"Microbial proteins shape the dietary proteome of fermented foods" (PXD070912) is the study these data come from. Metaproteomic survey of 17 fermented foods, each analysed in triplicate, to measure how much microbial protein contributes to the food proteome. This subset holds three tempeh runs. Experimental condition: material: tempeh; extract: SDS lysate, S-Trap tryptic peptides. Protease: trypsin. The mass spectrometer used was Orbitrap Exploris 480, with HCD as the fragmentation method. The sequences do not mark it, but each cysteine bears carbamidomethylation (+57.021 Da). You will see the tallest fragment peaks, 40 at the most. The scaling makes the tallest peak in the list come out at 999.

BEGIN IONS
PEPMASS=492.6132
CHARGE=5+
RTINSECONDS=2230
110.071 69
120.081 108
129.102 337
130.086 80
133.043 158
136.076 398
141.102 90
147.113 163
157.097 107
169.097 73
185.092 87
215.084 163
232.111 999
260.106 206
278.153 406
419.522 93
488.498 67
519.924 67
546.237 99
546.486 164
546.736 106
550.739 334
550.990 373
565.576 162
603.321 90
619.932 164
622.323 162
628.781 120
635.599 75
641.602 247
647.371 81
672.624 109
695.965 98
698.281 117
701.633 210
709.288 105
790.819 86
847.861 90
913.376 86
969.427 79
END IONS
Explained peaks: [(147.113, "y1"), (278.153, "y2"), (969.427, "y7"), (698.281, "y10²⁺"), (847.861, "y13²⁺"), (565.576, "y13³⁺"), (619.932, "y14³⁺"), (672.624, "y16³⁺"), (701.633, "y17³⁺"), (260.106, "b2"), (129.102, "y1-H2O"), (130.086, "y1-NH3"), (133.043, "a1"), (232.111, "a2"), (157.097, "internal-PS-CO"), (185.092, "internal-PS"), (110.071, "imm. H"), (136.076, "imm. Y")]
Proposed sequence: CVPSGTYGNKHECPCYRDMK, probability 0.90
PTMs: only the fixed ones
Precursor mass error: +0.4 ppm
Backbone bonds with an ion: 9 of 19
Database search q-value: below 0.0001
Measured neutral mass: 2458.030 Da
Order not fixed by the main ion series: C1-V2, G5-T6, G8-K10, H11-C13, P14-D18